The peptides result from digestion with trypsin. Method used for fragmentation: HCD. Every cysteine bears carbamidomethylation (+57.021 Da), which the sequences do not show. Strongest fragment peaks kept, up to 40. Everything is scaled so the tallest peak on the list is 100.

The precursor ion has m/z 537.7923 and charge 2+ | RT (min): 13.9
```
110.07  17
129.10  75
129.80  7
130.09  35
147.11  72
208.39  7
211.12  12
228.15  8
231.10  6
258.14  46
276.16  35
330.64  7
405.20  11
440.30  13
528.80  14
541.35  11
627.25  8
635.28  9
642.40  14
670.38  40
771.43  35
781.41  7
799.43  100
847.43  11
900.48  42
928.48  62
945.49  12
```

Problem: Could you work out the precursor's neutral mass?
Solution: 1073.570 Da, from (m/z − 1.00728) × 2.

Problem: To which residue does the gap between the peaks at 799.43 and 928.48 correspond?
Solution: With a residue mass of 129.04, glutamate (E) matches the gap of 129.05.

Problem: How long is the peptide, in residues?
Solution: 9 amino acid residues.

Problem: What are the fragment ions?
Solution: 799.43 (b7), 129.10 (y1-H2O), 147.11 (y1), 928.48 (b8), 258.14 (y2-H2O), 670.38 (b6), 771.43 (a7), 276.16 (y2), 130.09 (y1-NH3), 528.80 (precursor-H2O 2+), 440.30 (b4), 211.12 (b2-NH3), 541.35 (b5), 405.20 (y3), 847.43 (y7), 635.28 (y5), 228.15 (b2), 781.41 (b7-H2O), 231.10 (int(TE))

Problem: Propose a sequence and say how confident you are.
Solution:
- ARVITEEEK 0.99